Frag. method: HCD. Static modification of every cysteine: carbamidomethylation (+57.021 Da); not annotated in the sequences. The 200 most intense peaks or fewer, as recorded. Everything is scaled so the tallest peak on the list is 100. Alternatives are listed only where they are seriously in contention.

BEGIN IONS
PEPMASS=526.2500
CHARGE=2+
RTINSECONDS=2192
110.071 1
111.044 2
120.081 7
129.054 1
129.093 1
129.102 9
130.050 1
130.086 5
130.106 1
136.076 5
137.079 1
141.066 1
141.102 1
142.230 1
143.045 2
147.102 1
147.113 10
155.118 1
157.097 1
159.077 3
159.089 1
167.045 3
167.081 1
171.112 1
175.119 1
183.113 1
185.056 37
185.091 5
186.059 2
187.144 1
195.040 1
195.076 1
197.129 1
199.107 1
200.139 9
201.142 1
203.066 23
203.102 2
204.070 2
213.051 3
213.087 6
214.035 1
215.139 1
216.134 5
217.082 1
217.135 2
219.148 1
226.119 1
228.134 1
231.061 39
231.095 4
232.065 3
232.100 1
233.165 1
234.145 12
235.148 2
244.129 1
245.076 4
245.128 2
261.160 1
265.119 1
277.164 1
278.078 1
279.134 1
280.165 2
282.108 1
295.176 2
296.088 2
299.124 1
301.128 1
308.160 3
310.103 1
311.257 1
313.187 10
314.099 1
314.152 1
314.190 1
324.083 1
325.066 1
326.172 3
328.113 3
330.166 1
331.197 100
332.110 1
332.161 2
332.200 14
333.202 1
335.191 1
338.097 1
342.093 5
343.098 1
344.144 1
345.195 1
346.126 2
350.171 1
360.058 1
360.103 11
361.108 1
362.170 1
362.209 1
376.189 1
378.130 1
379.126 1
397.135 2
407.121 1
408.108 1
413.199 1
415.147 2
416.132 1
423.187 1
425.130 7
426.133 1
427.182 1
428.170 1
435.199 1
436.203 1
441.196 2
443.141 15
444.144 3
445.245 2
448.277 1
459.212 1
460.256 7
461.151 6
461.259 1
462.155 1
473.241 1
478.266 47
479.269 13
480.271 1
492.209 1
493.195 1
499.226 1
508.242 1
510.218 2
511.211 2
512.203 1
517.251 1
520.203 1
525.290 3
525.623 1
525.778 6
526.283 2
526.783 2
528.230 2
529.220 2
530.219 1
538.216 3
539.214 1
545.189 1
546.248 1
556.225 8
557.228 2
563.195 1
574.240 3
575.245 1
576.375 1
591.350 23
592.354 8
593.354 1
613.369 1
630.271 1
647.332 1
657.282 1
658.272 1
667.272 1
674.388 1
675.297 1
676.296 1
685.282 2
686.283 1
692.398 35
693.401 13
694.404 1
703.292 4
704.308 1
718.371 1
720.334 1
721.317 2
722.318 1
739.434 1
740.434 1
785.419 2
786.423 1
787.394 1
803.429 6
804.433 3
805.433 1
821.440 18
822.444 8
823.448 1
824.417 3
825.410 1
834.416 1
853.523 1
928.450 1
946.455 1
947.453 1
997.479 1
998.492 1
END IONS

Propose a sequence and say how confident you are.
DDETLFPSK - very strong, 99%

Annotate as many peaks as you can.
[(120.081, "imm F"), (129.102, "y1-H2O"), (130.086, "y1-NH3"), (130.106, "y1-H2O M+1"), (147.113, "y1"), (157.097, "internal PS-CO"), (167.081, "internal PS-H2O"), (185.091, "internal PS"), (187.144, "internal TL-CO"), (197.129, "internal TL-H2O"), (203.066, "a2"), (204.070, "a2 M+1"), (213.051, "b2-H2O"), (215.139, "internal TL"), (216.134, "y2-H2O"), (217.082, "internal DE-CO"), (217.135, "internal FP-CO"), (231.061, "b2"), (232.065, "b2 M+1"), (233.165, "internal LF-CO"), (234.145, "y2"), (235.148, "y2 M+1"), (245.076, "internal DE"), (245.128, "internal FP"), (261.160, "internal LF"), (313.187, "y3-H2O"), (314.152, "internal FPS-H2O"), (314.190, "y3-H2O M+1"), (328.113, "internal DET-H2O"), (331.197, "y3"), (332.110, "a3"), (332.161, "internal FPS"), (332.200, "y3 M+1"), (333.202, "y3 M+2"), (342.093, "b3-H2O"), (343.098, "b3-H2O M+1"), (346.126, "internal DET"), (360.103, "b3"), (361.108, "b3 M+1"), (362.209, "internal TLF"), (443.141, "b4-H2O"), (444.144, "b4-H2O M+1"), (445.245, "internal LFPS"), (460.256, "y4-H2O"), (461.151, "b4"), (461.259, "y4-H2O M+1"), (462.155, "b4 M+1"), (478.266, "y4"), (479.269, "y4 M+1"), (480.271, "y4 M+2"), (517.251, "precursor-H2O(2+)"), (556.225, "b5-H2O"), (557.228, "b5-H2O M+1"), (574.240, "b5"), (575.245, "b5 M+1"), (591.350, "y5"), (592.354, "y5 M+1"), (593.354, "y5 M+2"), (674.388, "y6-H2O"), (692.398, "y6"), (693.401, "y6 M+1"), (694.404, "y6 M+2"), (703.292, "b6-H2O"), (803.429, "y7-H2O"), (804.433, "y7-H2O M+1"), (805.433, "y7-H2O M+2"), (821.440, "y7"), (822.444, "y7 M+1"), (823.448, "y7 M+2")]